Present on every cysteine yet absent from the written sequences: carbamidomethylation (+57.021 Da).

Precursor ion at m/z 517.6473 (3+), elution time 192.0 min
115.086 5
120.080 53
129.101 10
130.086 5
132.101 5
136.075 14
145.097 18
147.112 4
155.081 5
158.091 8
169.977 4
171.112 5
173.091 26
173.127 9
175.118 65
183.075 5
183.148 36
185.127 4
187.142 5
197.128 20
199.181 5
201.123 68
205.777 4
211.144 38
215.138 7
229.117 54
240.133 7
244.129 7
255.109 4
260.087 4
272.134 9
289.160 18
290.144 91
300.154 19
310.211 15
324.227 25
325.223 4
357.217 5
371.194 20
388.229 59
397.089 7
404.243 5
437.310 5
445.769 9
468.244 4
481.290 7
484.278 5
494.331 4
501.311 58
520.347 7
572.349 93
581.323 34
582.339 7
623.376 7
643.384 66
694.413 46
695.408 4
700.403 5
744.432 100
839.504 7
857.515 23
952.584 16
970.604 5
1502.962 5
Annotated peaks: 145.097 internal TA-CO, 155.081 internal TA-H2O, 158.091 y1-NH3, 173.091 internal TA, 175.118 y1, 183.148 internal PI-CO, 185.127 internal AL, 187.142 internal LT-CO, 197.128 internal LT-H2O, 201.123 a2, 211.144 internal PI, 215.138 internal LT, 229.117 b2, 240.133 internal AAP, 244.129 internal TAA, 272.134 y2-NH3, 289.160 y2, 300.154 b3, 324.227 internal PIL, 371.194 b4, 388.229 y3, 437.310 internal PILL, 468.244 b5, 501.311 y4, 572.349 y5, 581.323 b6, 643.384 y6, 694.413 b7, 744.432 y7, 839.504 y8-H2O, 857.515 y8, 952.584 y9-H2O, 970.604 y9
Top hit: VEAAPILLTAALVNR (near certain)
Elemental formula: C70H123N19O20
Precursor error: +0.6 ppm
Matched intensity: 75%
Bonds covered: 13 of 14
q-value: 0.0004
Residues the ladder does not order: V1-E2

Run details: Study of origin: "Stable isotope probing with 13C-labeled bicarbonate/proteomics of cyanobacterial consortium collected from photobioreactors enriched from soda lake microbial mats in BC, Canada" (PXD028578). The material is from Phormidium sp. OSCR. Sample details: material: cell pellet; treatment: 13C-bicarbonate (2% 13C); setting: stirred photobioreactor, 16:8 h light:dark. Protease used: trypsin. Precursors were fragmented using HCD; instrument: Q Exactive.